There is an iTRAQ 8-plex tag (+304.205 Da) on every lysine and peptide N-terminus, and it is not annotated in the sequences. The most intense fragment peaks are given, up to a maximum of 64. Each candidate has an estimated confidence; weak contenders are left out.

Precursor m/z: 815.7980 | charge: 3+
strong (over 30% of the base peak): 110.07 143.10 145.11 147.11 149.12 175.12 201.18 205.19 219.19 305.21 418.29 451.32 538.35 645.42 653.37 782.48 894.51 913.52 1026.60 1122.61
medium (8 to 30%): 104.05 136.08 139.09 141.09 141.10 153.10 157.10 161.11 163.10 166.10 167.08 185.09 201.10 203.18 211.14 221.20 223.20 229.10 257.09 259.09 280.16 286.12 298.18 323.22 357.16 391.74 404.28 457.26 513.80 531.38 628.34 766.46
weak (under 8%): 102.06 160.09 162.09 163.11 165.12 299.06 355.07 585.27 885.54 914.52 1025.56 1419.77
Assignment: LLNHMLPSLPMGAIDSK
Probability correct: 0.99
Cleavages seen: 13 of 16
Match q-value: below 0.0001
Precursor neutral mass: 2444.372 Da
Order not fixed by the main ion series: P7-L9, G12-A13
Marked peaks: 110.07: immonium H, 538.35: y2, 451.32: y1, 645.42: b3, 1122.61: y8, 782.48: b4, 305.21: whole tag, 1026.60: b6, 418.29: b1, 653.37: y3, 894.51: y6, 913.52: b5, 357.16: PMGA internal, 201.10: PM-CO internal, 104.05: immonium M, 157.10: PS-CO internal, 391.74: b4²⁺, 766.46: y4, 280.16: LPS-H2O internal, 167.08: PS-H2O internal, 513.80: b6²⁺, 185.09: PS internal, 531.38: b2, 286.12: PMG internal, 457.26: b5²⁺, 298.18: LPS internal, 229.10: PM internal, 211.14: LP internal, 1419.77: y11, 1025.56: y7, 585.27: PMGAID internal

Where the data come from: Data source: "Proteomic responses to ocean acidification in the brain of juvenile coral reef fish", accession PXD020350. Sample from Acanthochromis polyacanthus. Experimental condition: material: whole brain; time: juvenile, 5 weeks old; extract: protein, tryptic peptides, SCX fractionated; mixed channels: control and elevated CO2 (short-term, long-term, inter-generational) for sensitive and tolerant parental phenotypes. Peptides were generated by digestion with trypsin. Instrument | Q Exactive HF.